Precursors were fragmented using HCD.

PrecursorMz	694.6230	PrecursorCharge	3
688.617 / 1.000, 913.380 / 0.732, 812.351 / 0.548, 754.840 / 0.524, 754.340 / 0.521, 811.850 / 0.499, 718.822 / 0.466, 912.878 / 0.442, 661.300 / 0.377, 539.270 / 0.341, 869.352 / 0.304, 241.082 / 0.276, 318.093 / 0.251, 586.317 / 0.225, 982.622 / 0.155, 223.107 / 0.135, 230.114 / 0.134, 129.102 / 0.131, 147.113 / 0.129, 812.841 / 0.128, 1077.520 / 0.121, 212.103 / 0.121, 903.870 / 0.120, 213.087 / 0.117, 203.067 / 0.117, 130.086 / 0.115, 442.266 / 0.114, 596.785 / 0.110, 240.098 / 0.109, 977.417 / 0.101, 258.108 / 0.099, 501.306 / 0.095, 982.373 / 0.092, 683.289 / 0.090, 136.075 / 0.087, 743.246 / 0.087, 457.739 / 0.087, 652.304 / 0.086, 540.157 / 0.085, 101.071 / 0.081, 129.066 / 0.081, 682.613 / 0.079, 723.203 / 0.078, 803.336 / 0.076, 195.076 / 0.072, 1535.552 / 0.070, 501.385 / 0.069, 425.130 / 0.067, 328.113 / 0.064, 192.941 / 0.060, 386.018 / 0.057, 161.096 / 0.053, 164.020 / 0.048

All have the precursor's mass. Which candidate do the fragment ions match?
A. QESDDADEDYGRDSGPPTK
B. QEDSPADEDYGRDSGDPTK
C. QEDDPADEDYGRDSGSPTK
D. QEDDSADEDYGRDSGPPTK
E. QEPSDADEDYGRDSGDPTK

Answer A: QESDDADEDYGRDSGPPTK. Ion matches (b and y): 15 for A, 5 for B, 4 for C, 13 for D and 4 for E.

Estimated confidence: secure
Peak assignments:
- 101.071: a1
- 129.102: y1-H2O
- 130.086: y1-NH3
- 136.075: imm. Y
- 147.113: y1
- 203.067: SD internal
- 230.114: a2
- 240.098: b2-H2O
- 241.082: b2-NH3
- 258.108: b2
- 318.093: SDD internal
- 328.113: b3-NH3
- 442.266: y4
- 457.739: y9^2
- 539.270: y10^2
- 586.317: y6
- 596.785: y11^2
- 652.304: y12-H2O^2
- 661.300: y12^2
- 688.617: p-H2O^3
- 718.822: y13^2
- 743.246: b7-H2O
- 754.340: y14^2
- 754.840: y14^2 iso1
- 803.336: y15-NH3^2
- 811.850: y15^2
- 812.351: y15^2 iso1
- 869.352: y16^2
- 903.870: y17-H2O^2
- 912.878: y17^2
- 913.380: y17^2 iso1
- 977.417: y18^2
- 1077.520: y10